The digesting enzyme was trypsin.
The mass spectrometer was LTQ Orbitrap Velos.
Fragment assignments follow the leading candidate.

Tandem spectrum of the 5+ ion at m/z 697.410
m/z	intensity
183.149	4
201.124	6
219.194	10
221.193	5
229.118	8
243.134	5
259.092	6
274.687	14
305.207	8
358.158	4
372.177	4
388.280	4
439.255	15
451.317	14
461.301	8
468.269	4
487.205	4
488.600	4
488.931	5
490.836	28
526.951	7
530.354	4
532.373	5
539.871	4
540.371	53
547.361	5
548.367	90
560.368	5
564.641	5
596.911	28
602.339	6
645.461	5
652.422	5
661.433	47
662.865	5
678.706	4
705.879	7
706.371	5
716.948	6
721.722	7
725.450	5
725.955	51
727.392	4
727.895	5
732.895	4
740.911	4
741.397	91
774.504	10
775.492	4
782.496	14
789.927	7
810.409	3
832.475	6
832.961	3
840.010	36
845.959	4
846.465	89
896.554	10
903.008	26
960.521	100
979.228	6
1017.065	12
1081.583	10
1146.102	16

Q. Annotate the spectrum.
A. y1 (451.317), y2 (548.367), y2(2+) (274.687), y3(2+) (490.836), y4(2+) (540.371), y5(2+) (596.911), y6(2+) (661.433), y7(2+) (725.955), y8(2+) (782.496), y9(2+) (840.010), y10(2+) (896.554), b1 (468.269), b7 (1081.583), b10(2+) (705.879), b11(2+) (741.397), b12(2+) (789.927), b13(2+) (846.465), b14(2+) (903.008), b15(2+) (960.521), b16(2+) (1017.065), b18(2+) (1146.102), b21(3+) (979.228), y2-18 (530.354), y6-18(2+) (652.422), y7-18(2+) (716.948), internal-ID-28 (201.124), internal-ID (229.118), internal-IE (243.134), internal-EE (259.092), internal-DLE (358.158), internal-LEE (372.177), internal-PIID (439.255), internal-DLEE (487.205), internal-VK[+304.2054] (532.373), internal-IVK[+304.2054] (645.461), internal-EIVK[+304.2054] (774.504)

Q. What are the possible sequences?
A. [+304.2054]-YVSGVDRIESAPIIDLEEIVK[+304.2054]PK[+304.2054]
Estimated confidence: confident, 99%

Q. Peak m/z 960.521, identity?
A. Identity of m/z 960.521: b15(2+) - the first 15 residues (YVSGVDRIESAPIID), charge 2+.